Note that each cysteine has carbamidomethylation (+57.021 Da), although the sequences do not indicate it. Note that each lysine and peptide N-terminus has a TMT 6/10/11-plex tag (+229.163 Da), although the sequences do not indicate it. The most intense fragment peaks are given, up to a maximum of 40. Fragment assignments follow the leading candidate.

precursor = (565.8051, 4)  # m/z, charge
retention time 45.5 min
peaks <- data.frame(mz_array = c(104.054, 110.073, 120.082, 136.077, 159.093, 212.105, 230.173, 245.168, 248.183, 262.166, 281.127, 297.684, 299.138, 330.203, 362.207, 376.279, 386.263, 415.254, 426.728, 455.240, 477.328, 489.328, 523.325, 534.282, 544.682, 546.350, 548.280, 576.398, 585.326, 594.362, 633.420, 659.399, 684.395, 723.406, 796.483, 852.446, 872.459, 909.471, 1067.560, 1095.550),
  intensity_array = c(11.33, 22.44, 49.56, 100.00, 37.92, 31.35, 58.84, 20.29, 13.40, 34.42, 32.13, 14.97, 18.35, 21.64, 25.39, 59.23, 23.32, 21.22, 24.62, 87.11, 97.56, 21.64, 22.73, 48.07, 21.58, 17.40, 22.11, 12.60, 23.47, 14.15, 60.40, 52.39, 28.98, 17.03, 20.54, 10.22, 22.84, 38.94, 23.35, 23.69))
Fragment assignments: 110.07 is imm H | 136.08 is imm Y | 159.09 is imm W | 212.11 is internal PN | 230.17 is whole tag | 262.17 is b3(2+) | 281.13 is internal PNS-H2O | 297.68 is b4(2+) | 299.14 is internal PNS | 362.21 is b5(2+) | 376.28 is y1 | 386.26 is b2 | 426.73 is b6(2+) | 455.24 is b7(2+) | 477.33 is y2 | 523.33 is b3 | 548.28 is b8(2+) | 576.40 is y3 | 594.36 is b4 | 633.42 is y4 | 723.41 is b5 | 796.48 is y5 | 852.45 is b6 | 909.47 is b7 | 1067.56 is a8 | 1095.55 is b8
Ranked matches:
* GVHAEEGWPNSAYGVTK - high, 99%
Calculated mass: 2259.1690 Da; Precursor error: +9.9 ppm; Bonds covered: 12 of 16; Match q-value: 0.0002

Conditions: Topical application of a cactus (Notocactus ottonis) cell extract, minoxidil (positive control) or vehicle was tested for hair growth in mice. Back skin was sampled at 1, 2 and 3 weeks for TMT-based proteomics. Conditions of this sample: organism: Mus musculus; material: skin; treatment: vehicle (propylene glycol, ethanol, water); time: 1 week; fraction: 4. Enzyme: trypsin. These are HCD spectra acquired on Q Exactive.